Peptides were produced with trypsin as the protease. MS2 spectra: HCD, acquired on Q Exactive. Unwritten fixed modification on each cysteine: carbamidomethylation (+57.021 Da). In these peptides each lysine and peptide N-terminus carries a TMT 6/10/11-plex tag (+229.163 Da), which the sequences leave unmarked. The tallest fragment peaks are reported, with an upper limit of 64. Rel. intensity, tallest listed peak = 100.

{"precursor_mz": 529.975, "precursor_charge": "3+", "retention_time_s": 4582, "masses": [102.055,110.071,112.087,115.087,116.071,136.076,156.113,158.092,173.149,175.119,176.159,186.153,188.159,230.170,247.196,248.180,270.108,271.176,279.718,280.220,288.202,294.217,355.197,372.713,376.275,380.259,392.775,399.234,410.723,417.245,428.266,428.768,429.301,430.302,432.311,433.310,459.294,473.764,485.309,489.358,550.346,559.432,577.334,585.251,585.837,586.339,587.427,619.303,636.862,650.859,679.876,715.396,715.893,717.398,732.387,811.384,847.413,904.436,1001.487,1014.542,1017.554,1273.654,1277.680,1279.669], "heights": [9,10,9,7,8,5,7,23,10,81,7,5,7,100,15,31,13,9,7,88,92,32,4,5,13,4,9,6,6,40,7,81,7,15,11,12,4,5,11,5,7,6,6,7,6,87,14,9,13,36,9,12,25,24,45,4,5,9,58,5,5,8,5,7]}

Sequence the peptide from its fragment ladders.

Precursor (3+) at m/z 529.975: neutral mass 1586.903 Da.

y-ion series, C-terminus onward, starting at 19.018 (water plus a proton):
y1 175.119: +156.101 = R
y2 288.202: +113.083 = L/I
y3 417.245: +129.043 = E
y5 619.303: +202.058 = a gap that could be A + M, or D + S
y6 732.387: +113.084 = L/I
y7 847.413: +115.026 = D
y8 904.436: +57.023 = G
y9 1001.487: +97.051 = P
Remainder from the last y ion to MH+: 586.42 = K(+229.16) with the terminal +229.16

The steps fix KPGDL[202.058 Da]ELR, where a mass stands for residues that they leave open. Read L as L or I.

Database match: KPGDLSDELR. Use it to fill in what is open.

Gap 202.058 -> SD (202.059)
The whole peptide comes to 1586.903 Da, against 1586.903 measured.

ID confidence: secure
Fragment assignments: Imm-E 102.055, Imm-R-NH3 112.087, y1-NH3+ 158.092, y1+ 175.119, cleaved tag 230.170, PGD internal 270.108, y2-NH3+ 271.176, y2+ 288.202, b1++ 294.217, y3-H2O+ 399.234, y3+ 417.245, b4++ 428.768, b5++ 485.309, a1+ 559.432, b7-H2O++ 577.334, PGDLSD internal 585.251, b7++ 586.339, b1+ 587.427, y5+ 619.303, b8++ 650.859, y6+ 732.387, y7+ 847.413, y8+ 904.436, y9+ 1001.487